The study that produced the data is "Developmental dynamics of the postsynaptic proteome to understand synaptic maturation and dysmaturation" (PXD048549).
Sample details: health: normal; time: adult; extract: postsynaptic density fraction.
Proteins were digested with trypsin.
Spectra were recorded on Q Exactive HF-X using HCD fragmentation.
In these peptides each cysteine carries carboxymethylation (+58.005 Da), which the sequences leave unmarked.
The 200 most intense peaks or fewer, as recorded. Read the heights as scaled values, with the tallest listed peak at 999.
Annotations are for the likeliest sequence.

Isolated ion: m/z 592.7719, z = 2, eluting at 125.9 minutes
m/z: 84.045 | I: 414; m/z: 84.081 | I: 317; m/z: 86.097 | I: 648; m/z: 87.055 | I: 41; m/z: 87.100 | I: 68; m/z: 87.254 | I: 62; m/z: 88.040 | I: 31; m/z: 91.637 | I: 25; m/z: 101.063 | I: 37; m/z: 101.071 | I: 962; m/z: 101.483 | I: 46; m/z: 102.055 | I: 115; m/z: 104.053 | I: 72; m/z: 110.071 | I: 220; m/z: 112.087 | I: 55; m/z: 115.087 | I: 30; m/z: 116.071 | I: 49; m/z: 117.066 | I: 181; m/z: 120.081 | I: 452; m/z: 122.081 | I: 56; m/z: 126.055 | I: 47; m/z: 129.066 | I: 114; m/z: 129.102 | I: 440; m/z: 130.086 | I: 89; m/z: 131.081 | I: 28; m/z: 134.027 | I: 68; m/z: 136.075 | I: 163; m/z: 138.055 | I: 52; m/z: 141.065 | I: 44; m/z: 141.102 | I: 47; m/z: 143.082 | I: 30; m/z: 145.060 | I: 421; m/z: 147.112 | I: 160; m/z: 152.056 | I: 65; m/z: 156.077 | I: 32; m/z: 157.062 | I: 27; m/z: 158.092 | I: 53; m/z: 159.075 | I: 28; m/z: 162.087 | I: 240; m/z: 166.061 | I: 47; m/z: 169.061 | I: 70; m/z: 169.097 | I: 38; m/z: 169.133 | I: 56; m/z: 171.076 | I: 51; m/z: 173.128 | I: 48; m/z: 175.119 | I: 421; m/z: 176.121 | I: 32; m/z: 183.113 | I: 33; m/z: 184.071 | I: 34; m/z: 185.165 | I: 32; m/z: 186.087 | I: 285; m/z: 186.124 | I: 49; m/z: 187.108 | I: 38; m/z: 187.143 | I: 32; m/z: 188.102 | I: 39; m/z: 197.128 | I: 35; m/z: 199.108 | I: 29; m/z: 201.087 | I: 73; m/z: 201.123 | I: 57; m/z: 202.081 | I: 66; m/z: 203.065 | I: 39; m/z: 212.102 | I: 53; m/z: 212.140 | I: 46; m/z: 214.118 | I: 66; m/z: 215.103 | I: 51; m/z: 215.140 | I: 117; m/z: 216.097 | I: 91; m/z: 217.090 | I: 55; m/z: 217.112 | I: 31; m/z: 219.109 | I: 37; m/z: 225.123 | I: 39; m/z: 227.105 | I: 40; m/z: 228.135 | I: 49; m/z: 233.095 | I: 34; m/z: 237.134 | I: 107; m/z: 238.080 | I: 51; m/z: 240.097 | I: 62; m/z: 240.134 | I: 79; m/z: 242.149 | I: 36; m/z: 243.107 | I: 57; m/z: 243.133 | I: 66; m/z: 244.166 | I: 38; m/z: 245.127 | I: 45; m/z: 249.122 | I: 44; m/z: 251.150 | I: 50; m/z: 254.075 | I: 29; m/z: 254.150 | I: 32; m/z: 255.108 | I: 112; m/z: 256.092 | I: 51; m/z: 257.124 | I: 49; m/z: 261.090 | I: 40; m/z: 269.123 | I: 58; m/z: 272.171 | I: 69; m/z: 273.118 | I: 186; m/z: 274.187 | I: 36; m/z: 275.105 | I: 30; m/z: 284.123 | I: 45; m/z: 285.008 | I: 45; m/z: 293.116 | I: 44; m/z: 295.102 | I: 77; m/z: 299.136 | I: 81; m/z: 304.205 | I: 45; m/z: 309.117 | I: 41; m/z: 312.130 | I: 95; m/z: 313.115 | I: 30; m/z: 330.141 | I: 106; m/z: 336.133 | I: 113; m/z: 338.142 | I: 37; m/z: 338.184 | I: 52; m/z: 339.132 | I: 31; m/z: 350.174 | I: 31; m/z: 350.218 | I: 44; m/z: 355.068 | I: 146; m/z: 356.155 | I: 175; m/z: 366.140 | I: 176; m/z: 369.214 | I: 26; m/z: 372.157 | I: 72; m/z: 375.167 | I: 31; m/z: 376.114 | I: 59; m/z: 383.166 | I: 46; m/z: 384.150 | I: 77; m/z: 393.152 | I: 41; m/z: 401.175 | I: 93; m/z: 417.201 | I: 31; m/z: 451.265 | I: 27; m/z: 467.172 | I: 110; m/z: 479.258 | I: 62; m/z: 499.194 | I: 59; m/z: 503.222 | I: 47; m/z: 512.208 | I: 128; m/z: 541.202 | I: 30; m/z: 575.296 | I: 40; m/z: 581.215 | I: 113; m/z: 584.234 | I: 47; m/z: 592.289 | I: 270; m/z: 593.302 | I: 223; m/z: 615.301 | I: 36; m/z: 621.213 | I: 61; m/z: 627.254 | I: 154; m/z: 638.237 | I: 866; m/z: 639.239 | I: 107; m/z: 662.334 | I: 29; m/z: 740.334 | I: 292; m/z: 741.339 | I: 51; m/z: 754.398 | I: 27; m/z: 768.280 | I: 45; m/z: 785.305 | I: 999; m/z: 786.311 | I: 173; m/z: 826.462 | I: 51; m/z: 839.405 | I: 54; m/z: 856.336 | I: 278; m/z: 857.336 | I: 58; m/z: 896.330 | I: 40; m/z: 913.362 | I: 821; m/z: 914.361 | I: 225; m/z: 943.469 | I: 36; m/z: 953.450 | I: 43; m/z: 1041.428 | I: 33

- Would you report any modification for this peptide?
  No, none.

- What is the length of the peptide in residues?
  Peptide length = 10 residues.

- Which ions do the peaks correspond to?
  y1 at 175.119 | y2 at 338.184 | y3 at 499.194 | y4 at 627.254 | y5 at 740.334 | y6 at 839.405 | y7 at 953.450 | b2 at 145.060 | y1-NH3 at 158.092 | a2 at 117.066 | imm(Q-NH3) at 84.045 | imm(L/I) at 86.097 | imm(N) at 87.055 | imm(Q) at 101.071 | imm(R-NH3) at 112.087 | imm(Y) at 136.075 | imm(L/I) isotope at 87.100 | y1 isotope at 176.121 | y5 isotope at 741.339

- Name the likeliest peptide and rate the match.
  GSSNVIQCYR [0.99]

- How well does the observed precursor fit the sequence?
  The computed m/z is 592.7719; the error is therefore +0.1 ppm.

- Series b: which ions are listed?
  b2.

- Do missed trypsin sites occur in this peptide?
  The peptide contains none.